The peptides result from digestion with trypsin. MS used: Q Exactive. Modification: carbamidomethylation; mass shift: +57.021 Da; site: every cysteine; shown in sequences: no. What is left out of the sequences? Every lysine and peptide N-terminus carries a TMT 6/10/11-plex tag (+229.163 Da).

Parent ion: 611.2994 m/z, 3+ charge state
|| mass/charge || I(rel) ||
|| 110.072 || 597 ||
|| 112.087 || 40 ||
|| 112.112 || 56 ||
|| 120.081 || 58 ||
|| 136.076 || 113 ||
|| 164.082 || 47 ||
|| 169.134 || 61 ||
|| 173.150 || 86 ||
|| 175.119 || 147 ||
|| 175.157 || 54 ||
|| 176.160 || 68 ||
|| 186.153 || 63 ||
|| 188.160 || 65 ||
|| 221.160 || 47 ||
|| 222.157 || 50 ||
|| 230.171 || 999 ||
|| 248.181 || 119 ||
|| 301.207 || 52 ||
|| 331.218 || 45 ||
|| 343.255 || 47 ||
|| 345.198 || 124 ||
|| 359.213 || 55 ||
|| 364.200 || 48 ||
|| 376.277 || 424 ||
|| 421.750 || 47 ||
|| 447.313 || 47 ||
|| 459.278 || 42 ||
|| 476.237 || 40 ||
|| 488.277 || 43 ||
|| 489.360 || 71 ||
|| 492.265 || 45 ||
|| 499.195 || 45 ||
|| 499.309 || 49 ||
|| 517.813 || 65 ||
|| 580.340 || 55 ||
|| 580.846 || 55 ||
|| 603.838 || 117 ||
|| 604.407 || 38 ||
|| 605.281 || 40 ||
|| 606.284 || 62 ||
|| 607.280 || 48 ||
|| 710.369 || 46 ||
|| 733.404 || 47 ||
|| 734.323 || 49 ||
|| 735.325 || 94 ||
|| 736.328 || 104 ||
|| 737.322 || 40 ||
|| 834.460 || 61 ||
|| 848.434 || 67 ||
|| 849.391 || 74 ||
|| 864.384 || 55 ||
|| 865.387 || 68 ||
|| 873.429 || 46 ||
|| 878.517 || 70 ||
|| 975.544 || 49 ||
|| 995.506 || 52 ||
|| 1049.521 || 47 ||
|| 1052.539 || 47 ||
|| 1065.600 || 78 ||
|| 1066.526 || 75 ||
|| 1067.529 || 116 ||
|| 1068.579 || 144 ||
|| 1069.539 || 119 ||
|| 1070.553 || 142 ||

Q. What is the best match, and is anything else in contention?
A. DMEEQHDDNIK
Reliability: very strong

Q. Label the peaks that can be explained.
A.
| m/z | ion |
|---|---|
| 230.171 | whole tag |
| 110.072 | immonium H |
| 376.277 | y1 |
| 345.198 | b1 |
| 489.360 | y2 |
| 734.323 | b4 |
| 605.281 | b3 |
| 476.237 | b2 |

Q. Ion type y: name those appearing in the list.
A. y1 and y2.

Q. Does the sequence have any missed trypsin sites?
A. None.

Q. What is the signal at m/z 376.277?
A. The peak at m/z 376.277 is y1: the last residue (K), charge 1+.